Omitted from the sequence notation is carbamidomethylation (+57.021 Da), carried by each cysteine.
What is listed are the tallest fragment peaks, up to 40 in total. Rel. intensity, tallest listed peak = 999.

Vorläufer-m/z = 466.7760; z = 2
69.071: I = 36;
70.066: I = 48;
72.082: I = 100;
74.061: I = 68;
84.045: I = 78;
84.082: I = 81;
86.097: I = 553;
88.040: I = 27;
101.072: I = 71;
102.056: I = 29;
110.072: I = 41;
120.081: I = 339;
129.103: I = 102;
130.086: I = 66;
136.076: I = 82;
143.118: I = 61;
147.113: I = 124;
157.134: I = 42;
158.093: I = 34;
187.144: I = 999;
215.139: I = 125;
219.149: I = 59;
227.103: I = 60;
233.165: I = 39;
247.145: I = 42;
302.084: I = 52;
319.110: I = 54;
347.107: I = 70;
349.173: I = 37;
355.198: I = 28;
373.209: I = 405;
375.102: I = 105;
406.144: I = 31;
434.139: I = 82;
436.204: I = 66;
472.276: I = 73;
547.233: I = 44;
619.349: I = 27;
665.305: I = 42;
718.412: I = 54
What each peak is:
70.066  imm P
72.082  imm V
74.061  a1
84.045  imm E-H2O
84.082  imm K-NH3
86.097  imm L/I
102.056  imm E
120.081  imm F
129.103  y1-H2O
130.086  y1-NH3
147.113  y1
187.144  a2
215.139  b2
219.149  int. FV-CO
227.103  int. PE
247.145  int. FV
355.198  y3-H2O
373.209  y3
472.276  y4
718.412  y6
Plausible peptides:
- TIFVVPEK 0.99
Modified residues: none | Calculated monoisotopic mass: 931.5379 Da | Precursor mass error: -0.5 ppm | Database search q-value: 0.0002 | Source protein: Cysteine synthase (cysM, P56067) | Residues: 92-99 | Protein's organism: Helicobacter pylori | Precursor neutral mass: 931.537 Da

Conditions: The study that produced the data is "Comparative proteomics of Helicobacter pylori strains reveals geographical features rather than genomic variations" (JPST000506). Recorded for this sample: organism: Helicobacter pylori. Enzyme used for proteolysis: trypsin.